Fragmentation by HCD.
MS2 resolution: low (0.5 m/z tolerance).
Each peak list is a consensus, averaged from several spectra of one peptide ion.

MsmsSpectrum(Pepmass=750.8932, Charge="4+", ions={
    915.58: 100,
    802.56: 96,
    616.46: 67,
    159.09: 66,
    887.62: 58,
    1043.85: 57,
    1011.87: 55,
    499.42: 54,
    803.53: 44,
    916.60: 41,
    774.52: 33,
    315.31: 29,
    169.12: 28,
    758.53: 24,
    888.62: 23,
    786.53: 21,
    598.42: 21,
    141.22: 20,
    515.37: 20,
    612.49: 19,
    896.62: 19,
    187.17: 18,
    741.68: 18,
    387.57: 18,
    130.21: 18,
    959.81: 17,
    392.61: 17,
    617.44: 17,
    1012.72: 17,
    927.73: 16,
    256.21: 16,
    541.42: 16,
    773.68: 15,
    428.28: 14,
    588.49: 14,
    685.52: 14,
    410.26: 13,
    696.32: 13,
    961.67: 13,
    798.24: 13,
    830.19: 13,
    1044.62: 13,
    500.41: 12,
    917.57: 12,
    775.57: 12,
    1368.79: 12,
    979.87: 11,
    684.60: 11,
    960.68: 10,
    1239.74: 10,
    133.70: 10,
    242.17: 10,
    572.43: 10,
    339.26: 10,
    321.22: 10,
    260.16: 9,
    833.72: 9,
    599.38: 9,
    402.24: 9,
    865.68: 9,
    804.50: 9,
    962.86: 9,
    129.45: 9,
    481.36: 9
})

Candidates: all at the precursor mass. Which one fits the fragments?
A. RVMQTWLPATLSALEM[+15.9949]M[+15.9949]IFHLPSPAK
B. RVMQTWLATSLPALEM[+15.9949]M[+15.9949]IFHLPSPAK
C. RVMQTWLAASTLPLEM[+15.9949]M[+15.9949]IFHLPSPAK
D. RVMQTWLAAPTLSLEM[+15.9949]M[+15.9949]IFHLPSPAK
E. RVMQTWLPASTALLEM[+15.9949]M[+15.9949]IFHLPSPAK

Candidate E. The number of matched b and y ions is 16 for A, 15 for B, 15 for C, 16 for D and 18 for E.

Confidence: 0.99
Marked peaks: 915.58: b7, 802.56: b6, 616.46: b5, 159.09: immonium W, 887.62: a7, 1043.85: y19 2+, 499.42: y5, 803.53: b6 iso1, 916.60: b7 iso1, 774.52: a6, 315.31: y3, 598.42: b5-H2O, 515.37: b4, 612.49: y6, 896.62: y8, 130.21: y1-NH3, 959.81: y17 2+, 617.44: b5 iso1, 256.21: b2, 773.68: y13 2+, 696.32: y19 3+, 830.19: y14 2+, 500.41: y5 iso1, 865.68: y15 2+, 481.36: y5-H2O